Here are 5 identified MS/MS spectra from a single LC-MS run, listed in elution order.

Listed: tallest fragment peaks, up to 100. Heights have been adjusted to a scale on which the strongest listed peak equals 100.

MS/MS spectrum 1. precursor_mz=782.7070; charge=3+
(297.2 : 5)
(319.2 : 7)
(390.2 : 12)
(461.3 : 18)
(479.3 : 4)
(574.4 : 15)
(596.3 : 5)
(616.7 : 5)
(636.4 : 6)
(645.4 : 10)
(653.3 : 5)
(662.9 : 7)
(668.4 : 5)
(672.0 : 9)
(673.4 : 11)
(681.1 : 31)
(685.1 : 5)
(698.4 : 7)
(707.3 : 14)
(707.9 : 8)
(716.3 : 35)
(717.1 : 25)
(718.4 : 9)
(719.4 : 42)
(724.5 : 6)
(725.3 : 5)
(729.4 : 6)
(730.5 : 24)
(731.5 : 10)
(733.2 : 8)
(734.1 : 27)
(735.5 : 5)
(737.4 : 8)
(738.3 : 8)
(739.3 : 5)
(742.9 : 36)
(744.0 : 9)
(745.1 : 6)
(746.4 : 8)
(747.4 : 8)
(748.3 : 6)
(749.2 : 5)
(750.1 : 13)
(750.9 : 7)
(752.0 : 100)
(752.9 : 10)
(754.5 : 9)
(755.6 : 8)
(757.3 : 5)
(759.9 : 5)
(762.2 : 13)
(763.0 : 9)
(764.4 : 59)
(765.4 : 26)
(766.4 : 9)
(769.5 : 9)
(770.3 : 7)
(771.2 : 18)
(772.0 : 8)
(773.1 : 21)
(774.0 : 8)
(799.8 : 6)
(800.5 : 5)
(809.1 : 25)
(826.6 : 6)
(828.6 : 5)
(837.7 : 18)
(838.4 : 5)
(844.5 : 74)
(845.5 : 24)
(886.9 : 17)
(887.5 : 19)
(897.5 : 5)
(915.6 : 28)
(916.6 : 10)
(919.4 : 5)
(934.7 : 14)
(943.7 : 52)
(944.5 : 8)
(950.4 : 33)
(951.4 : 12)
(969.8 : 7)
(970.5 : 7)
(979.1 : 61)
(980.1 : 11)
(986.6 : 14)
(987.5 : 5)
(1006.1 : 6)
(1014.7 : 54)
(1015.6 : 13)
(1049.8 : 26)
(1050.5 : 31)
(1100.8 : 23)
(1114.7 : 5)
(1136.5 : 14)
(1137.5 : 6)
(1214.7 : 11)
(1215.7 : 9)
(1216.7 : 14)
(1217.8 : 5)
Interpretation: HYGGSSSGGGGAEGAGAAAGGGVLAAATK
Confidence: firm, 99%
Peak labels: y3 = 319.2, y4 = 390.2, y5 = 461.3, y6 = 574.4, b16^2 = 645.4, b17-18^2 = 672.0, y7 = 673.4, b17^2 = 681.1, b18-18^2 = 707.3, b18^2 = 716.3, y8 = 730.5, y8 isotope = 731.5, b8 = 733.2, b19-18^2 = 742.9, b19^2 = 752.0, y9-18 = 769.5, b21^2 = 809.1, y10-18 = 826.6, b22^2 = 837.7, y10 = 844.5, y10 isotope = 845.5, b23^2 = 886.9, y11-18 = 897.5, y11 = 915.6, y11 isotope = 916.6, b24-18^2 = 934.7, b24^2 = 943.7, b25^2 = 979.1, y12 = 986.6, y12 isotope = 987.5, b26^2 = 1014.7, b28^2 = 1100.8, y14 = 1114.7

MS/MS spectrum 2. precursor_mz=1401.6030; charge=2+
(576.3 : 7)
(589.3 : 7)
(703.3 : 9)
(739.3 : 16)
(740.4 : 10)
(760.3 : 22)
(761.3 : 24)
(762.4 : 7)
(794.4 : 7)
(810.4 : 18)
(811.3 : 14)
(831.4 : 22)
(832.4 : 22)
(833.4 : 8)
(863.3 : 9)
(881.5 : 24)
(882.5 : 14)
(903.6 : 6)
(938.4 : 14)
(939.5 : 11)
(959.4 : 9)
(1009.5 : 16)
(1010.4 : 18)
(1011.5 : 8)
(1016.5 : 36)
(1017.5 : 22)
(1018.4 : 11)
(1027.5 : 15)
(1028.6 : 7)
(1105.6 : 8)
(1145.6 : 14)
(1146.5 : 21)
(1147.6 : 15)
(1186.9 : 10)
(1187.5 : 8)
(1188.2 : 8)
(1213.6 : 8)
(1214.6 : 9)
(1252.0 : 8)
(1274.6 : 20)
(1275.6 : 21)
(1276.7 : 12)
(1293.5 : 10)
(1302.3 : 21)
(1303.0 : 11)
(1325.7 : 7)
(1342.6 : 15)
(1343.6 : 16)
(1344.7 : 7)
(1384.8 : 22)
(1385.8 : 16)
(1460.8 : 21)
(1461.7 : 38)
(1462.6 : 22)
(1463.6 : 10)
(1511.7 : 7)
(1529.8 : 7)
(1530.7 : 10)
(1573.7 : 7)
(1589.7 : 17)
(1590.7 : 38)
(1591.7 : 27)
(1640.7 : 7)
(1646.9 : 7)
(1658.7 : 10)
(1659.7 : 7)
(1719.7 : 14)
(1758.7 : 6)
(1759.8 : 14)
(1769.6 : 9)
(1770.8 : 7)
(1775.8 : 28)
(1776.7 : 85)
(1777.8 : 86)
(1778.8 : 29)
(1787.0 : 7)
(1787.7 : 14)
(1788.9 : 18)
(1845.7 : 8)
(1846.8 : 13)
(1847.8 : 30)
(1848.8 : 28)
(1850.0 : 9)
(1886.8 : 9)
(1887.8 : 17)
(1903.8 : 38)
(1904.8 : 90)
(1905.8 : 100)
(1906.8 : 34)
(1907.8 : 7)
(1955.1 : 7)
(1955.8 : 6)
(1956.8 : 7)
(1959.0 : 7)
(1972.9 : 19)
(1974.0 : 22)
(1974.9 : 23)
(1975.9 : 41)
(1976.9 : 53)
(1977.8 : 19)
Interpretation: TVTEYYAAGAGEEGEEEGGAAGGGGGEAQK
Confidence: firm, 99%
Peak labels: b5-18 = 576.3, y6 = 589.3, y8 = 703.3, b6-18 = 739.3, b6-18 isotope = 740.4, y9 = 760.3, b7-18 = 810.4, y10 = 831.4, b8-18 = 881.5, b8-18 isotope = 882.5, b9-18 = 938.4, y12 = 959.4, b10-18 = 1009.5, y13 = 1016.5, y13 isotope = 1017.5, b10 = 1027.5, b10 isotope = 1028.6, y14 = 1145.6, b12 = 1213.6, y15 = 1274.6, b13 = 1342.6, b13 isotope = 1343.6, y18 = 1589.7, b16-17 = 1640.7, y20 = 1775.8, y21 = 1846.8, y22-17 = 1886.8, y22 = 1903.8

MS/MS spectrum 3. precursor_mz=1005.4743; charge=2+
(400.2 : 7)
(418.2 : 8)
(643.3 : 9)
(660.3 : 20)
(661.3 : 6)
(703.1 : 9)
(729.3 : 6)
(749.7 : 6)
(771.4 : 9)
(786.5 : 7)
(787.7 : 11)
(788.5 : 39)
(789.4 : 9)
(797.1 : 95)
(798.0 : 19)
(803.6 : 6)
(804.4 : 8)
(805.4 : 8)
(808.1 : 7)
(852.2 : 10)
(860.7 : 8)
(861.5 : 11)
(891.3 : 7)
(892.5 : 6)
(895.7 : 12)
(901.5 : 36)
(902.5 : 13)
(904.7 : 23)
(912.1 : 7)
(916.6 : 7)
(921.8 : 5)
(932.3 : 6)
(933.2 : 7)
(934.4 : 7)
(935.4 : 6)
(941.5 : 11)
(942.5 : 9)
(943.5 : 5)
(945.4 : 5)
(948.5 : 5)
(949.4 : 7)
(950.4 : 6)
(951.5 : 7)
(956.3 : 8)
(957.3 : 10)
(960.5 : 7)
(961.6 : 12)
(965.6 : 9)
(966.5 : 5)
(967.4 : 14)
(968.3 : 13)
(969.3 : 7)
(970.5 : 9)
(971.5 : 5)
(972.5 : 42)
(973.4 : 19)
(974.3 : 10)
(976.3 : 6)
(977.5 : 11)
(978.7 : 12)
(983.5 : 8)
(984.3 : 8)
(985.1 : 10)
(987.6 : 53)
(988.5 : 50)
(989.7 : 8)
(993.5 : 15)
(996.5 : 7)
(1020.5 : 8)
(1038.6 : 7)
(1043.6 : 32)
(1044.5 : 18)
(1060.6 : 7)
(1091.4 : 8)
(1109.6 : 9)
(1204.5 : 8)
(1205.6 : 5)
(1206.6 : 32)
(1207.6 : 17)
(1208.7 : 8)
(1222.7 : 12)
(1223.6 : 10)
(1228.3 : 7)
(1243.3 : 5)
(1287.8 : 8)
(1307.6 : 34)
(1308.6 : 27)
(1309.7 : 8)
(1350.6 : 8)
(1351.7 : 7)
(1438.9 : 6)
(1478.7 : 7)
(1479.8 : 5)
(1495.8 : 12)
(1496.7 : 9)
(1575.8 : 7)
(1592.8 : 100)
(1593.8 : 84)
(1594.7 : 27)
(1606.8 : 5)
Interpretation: MASQPGMTYAALQQQQEK
Confidence: firm, 99%
Peak labels: b4-18 = 400.2, b4 = 418.2, y5-17 = 643.3, y5 = 660.3, y5 isotope = 661.3, y6-17 = 771.4, y6 = 788.5, y6 isotope = 789.4, y14^2 = 797.1, b8 = 804.4, y7 = 901.5, y7 isotope = 902.5, y16^2 = 904.7, b9-18 = 949.4, b9 = 967.4, y8 = 972.5, y8 isotope = 973.4, precursor-18^2 = 996.5, b10-18 = 1020.5, b10 = 1038.6, y9 = 1043.6, y9 isotope = 1044.5, b11-18 = 1091.4, b11 = 1109.6, b12-18 = 1204.5, y10 = 1206.6, y10 isotope = 1207.6, b12 = 1222.7, b12 isotope = 1223.6, y11 = 1307.6, y11 isotope = 1308.6, b13 = 1350.6, b13 isotope = 1351.7, y13 = 1495.8, y13 isotope = 1496.7, y14-17 = 1575.8, y14 = 1592.8, y14 isotope = 1593.8, b15 = 1606.8

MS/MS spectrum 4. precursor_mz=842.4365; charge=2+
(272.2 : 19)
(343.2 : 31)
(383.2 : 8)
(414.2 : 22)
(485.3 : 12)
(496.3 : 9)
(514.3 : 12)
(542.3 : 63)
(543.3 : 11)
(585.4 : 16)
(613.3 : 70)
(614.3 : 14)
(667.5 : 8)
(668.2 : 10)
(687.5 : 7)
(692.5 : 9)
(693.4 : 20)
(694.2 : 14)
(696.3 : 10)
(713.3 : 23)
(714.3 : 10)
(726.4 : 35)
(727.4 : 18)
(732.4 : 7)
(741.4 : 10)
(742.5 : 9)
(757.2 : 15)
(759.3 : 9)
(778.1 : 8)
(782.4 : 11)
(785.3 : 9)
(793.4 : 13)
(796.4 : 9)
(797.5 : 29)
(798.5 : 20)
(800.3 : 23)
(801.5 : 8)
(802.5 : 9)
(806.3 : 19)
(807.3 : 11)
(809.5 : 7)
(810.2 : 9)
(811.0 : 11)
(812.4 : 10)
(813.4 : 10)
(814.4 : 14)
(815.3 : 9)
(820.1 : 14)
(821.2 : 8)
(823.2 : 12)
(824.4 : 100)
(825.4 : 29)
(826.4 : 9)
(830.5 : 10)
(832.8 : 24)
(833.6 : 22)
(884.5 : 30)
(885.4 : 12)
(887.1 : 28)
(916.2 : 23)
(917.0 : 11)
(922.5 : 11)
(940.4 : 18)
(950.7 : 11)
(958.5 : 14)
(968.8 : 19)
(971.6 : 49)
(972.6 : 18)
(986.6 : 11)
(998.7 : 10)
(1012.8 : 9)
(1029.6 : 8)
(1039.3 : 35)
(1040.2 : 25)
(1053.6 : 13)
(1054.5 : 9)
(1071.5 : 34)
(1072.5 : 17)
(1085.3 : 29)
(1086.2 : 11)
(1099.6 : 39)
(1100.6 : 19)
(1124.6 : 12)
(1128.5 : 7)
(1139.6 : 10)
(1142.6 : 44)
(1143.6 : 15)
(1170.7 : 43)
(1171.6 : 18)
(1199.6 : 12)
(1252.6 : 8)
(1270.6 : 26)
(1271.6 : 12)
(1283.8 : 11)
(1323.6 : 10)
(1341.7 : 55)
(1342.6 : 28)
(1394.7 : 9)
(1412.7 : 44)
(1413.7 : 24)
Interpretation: EAEALAQSSAIAGAAAPR
Confidence: firm, 99%
Peak labels: y2 = 272.2, y3 = 343.2, b4-18 = 383.2, y4 = 414.2, y5 = 485.3, b5-18 = 496.3, b5 = 514.3, y6 = 542.3, y6 isotope = 543.3, b6 = 585.4, y7 = 613.3, y7 isotope = 614.3, b7-17 = 696.3, b7 = 713.3, b7 isotope = 714.3, y8 = 726.4, y8 isotope = 727.4, y17^2 = 778.1, b8-18 = 782.4, y9 = 797.5, b8 = 800.3, y10 = 884.5, y10 isotope = 885.4, b10-18 = 940.4, b10 = 958.5, y11 = 971.6, y11 isotope = 972.6, b11-18 = 1053.6, b11 = 1071.5, b11 isotope = 1072.5, y12 = 1099.6, y12 isotope = 1100.6, b12-18 = 1124.6, b12 = 1142.6, b12 isotope = 1143.6, y13 = 1170.7, y13 isotope = 1171.6, b13 = 1199.6, b14-18 = 1252.6, b14 = 1270.6, b14 isotope = 1271.6, y14 = 1283.8, b15-18 = 1323.6, b15 = 1341.7, b15 isotope = 1342.6, b16-18 = 1394.7, b16 = 1412.7, b16 isotope = 1413.7

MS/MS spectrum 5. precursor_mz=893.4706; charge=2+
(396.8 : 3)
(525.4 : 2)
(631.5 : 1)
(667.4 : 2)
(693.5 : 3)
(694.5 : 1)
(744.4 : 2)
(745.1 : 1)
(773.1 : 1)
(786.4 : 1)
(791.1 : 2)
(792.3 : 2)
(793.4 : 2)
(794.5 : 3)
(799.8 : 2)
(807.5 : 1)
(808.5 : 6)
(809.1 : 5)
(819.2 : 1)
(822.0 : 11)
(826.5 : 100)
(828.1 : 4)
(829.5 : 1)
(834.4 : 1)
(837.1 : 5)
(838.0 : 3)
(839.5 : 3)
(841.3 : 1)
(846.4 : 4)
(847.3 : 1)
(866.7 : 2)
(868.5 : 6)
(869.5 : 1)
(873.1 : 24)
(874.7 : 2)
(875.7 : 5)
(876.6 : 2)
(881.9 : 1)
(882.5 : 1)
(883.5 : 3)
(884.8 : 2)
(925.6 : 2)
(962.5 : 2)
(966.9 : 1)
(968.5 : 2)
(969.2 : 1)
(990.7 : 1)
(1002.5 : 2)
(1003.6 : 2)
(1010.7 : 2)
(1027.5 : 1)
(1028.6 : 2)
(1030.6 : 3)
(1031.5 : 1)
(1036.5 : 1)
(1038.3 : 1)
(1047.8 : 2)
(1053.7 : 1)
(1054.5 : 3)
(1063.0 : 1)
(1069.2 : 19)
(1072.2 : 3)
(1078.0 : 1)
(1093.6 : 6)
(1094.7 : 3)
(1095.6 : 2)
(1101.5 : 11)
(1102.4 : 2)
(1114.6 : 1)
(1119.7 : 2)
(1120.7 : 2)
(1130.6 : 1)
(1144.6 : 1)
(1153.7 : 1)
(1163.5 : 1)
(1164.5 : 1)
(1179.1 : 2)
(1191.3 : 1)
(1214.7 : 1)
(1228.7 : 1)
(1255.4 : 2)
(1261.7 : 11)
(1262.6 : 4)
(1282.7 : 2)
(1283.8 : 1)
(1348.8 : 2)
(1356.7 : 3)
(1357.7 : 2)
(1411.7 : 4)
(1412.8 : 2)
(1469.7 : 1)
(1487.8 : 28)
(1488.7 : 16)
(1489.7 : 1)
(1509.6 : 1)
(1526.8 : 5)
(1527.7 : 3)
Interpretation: GLKPEPAPLSEYEDKL
Confidence: firm, 99%
Peak labels: b7 = 693.5, b7 isotope = 694.5, y13^2 = 744.4, y14^2 = 808.5, a9 = 875.7, y7 = 883.5, y9 = 1093.6, y9 isotope = 1094.7, b11 = 1119.7, y11 = 1261.7, y11 isotope = 1262.6, b13 = 1411.7, b13 isotope = 1412.8, y13 = 1487.8, y13 isotope = 1488.7, b14 = 1526.8, b14 isotope = 1527.7

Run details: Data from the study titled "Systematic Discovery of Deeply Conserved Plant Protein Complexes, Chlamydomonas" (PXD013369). The material is from Chlamydomonas reinhardtii. The sample: run type: fraction series; material: whole cells; fraction: 50. Digested with trypsin. The peptide ions were fragmented by CID. MS2 resolution: low (0.5 m/z tolerance).